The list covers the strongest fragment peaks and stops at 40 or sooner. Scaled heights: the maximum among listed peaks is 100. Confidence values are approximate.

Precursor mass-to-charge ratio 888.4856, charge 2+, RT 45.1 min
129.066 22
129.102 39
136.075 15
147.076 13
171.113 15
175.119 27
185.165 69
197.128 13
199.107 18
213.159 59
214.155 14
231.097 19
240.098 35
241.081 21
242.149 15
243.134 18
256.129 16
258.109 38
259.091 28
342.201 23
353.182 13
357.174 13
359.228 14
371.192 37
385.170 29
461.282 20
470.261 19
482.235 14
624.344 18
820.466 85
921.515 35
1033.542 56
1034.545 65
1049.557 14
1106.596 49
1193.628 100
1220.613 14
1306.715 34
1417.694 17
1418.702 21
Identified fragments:
1193.628: y11+
820.466: y7+
185.165: a2+
213.159: b2+
1106.596: y10+
258.109: int(EQ)
371.192: int(LEQ)
240.098: int(EQ-H2O)
921.515: y8+
1306.715: y12+
175.119: y1+
342.201: b3+
461.282: y4+
470.261: b4+
199.107: int(TP)
243.134: int(LE)
624.344: y5+
136.075: immonium Y
171.113: int(TP-CO)
242.149: int(QL)
214.155: int(QL-CO)
353.182: int(LEQ-H2O)
197.128: int(PV)
Peptide candidates:
- VLEQLSGQTPVYSKAR	99%
Formula: C78H130N22O25
Error: -0.6 ppm
Intensity explained: 65%
Cleavages seen: 10 of 15
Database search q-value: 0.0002
Precursor neutral mass: 1774.957 Da

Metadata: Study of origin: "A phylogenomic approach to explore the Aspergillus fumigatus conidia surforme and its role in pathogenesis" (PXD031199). The peptides result from digestion with trypsin. Instrument of acquisition: Q Exactive HF.